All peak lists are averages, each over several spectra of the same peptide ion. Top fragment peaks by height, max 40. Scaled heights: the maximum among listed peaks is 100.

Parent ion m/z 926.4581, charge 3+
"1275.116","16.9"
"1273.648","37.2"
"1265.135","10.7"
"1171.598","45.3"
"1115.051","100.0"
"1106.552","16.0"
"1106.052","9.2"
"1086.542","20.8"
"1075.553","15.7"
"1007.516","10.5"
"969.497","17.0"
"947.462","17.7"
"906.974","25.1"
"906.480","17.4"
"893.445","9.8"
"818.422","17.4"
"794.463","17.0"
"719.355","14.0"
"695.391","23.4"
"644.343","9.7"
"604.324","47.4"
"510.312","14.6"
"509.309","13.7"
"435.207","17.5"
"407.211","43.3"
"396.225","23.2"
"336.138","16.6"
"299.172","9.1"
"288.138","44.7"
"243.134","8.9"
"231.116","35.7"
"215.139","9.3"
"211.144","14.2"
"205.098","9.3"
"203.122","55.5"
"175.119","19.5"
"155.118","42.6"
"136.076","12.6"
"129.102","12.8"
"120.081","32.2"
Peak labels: 175.119 is y1+, 604.324 is y5+, 719.355 is y6+, 818.422 is y7+, 947.462 is y8+, 1075.553 is y9+, 906.974 is y16++, 893.445 is y25+++, 231.116 is b2+, 288.138 is b3+, 435.207 is b4+, 1265.135 is y24-H2O++, 203.122 is a2+, 407.211 is a4+, 205.098 is int. GF, 211.144 is int. PI, 336.138 is int. MGF, 120.081 is F immonium
Likeliest peptide: VMGFIGGTSDR(+0.98)PAPISDKEVDAIMNR
Confidence: 90%
Calculated monoisotopic mass: 2776.3524 Da
Bonds covered: 11 of 25
Protein's organism: Escherichia coli
Order not fixed by the main ion series: I5-D10, R11-D17, A22-N25

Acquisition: Sampled organism(s): Escherichia coli. Method used for fragmentation: HCD.